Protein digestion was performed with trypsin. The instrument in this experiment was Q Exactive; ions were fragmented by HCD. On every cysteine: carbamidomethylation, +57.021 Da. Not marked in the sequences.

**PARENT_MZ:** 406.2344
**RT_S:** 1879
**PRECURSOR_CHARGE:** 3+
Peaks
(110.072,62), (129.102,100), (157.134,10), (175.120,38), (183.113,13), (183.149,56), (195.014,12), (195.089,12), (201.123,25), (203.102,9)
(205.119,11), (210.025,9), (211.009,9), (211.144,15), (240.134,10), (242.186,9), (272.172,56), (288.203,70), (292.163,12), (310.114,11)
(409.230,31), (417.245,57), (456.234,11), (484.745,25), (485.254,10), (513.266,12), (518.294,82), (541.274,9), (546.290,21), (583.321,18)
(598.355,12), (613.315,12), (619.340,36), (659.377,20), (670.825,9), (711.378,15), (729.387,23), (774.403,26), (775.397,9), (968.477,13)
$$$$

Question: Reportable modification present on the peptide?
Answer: Modifications to report: none.

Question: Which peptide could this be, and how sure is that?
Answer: LKEVGATTELR, confident

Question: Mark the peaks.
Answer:
mz,ion
175.120,y1
288.203,y2
417.245,y3
518.294,y4
619.340,y5
242.186,b2
598.355,b6
729.387,y7-H2O